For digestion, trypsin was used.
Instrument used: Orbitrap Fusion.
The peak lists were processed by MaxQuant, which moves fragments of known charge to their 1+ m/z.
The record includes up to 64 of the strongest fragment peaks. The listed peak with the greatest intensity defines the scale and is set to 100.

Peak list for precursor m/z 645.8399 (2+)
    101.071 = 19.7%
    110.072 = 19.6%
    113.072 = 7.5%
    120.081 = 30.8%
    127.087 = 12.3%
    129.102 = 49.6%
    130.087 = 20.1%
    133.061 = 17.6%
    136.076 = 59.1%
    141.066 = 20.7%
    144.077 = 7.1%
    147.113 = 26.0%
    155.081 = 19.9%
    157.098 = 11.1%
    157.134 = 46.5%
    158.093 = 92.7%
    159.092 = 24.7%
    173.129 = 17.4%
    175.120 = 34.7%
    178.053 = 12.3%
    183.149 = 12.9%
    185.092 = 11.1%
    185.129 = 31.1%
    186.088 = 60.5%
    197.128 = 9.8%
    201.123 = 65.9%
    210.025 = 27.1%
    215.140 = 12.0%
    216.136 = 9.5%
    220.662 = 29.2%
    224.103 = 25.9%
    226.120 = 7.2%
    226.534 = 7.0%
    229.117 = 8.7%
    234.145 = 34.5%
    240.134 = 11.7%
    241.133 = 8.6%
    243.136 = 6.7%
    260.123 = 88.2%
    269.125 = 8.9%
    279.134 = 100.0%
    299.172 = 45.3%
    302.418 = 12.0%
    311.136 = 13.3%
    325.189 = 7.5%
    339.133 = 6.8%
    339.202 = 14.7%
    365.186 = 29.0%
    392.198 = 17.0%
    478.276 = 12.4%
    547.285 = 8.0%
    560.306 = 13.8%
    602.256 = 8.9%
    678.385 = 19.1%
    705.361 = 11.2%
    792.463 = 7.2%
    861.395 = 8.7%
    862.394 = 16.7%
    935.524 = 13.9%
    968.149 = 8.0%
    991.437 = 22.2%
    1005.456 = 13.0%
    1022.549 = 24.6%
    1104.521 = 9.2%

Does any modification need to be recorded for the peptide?
No modifications to list.

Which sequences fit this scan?
NGPSGSLSILMSK - 99%

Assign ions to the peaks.
  129.102 y1-H2O
  130.087 y1-NH3
  144.077 a2
  147.113 y1
  216.136 y2-H2O
  234.145 y2
  241.133 a3
  269.125 b3
  339.133 b4-NH3
  365.186 y3
  560.306 y11++
  678.385 y6
  935.524 y9
  1022.549 y10

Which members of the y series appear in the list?
y1, y2, y3, y6, y9, y10 and y11.